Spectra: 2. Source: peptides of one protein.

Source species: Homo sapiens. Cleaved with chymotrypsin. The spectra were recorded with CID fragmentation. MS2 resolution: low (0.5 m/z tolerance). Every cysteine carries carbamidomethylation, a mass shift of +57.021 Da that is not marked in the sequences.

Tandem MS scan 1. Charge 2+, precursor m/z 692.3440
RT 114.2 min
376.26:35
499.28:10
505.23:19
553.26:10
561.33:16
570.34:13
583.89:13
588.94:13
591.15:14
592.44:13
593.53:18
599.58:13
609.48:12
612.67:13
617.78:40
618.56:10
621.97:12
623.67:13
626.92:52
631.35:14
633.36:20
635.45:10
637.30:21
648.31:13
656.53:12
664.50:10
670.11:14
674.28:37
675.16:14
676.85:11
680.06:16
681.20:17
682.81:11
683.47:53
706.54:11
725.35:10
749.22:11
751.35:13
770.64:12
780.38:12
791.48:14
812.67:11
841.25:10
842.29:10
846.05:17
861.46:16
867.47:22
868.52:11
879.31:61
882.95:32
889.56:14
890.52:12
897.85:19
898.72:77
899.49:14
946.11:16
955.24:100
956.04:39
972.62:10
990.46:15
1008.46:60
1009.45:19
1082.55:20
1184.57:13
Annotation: 376.26 y3; 505.23 y4; 633.36 y5; 780.38 y6; 867.47 y7; 1082.55 y10; 751.35 b8; 879.31 b9; 1008.46 b10; 499.28 b6-H2O; 861.46 b9-H2O; 990.46 b10-H2O; 683.47 prec-H2O^2; 868.52 y7+i; 1009.45 b10+i
First choice: TTVGGTSFQEPFL, near certain, 99%

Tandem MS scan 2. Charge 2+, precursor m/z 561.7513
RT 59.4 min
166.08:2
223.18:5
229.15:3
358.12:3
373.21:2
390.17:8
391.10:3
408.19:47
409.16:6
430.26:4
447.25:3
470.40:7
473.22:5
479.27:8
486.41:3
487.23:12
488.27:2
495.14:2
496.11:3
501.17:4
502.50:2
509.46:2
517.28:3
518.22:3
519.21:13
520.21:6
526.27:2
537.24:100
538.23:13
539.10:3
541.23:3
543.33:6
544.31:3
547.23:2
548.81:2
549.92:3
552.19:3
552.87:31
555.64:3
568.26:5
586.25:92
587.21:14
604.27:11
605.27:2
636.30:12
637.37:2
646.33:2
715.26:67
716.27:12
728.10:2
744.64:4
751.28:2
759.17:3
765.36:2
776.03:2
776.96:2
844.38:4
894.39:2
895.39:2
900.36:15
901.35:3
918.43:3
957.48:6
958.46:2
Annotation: 166.08 y1; 223.18 y2; 408.19 y4; 537.24 y5; 636.30 y6; 765.36 y7; 894.39 y8; 229.15 b2; 358.12 b3; 487.23 b4; 586.25 b5; 715.26 b6; 900.36 b8; 957.48 b9; 390.17 y4-H2O; 519.21 y5-H2O; 568.26 b5-H2O; 552.87 prec-H2O^2; 409.16 y4+i; 488.27 b4+i; 538.23 y5+i; 587.21 b5+i; 637.37 y6+i; 716.27 b6+i; 895.39 y8+i; 901.35 b8+i; 958.46 b9+i
First choice: LDEEVEGQGF, near certain, 99%

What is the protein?
Tripeptidyl-peptidase 1 (TPP1, O14773).

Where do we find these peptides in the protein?
TTVGGTSFQEPFL (386-398), LDEEVEGQGF (527-536).

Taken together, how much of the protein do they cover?
23 of 563 residues (4%).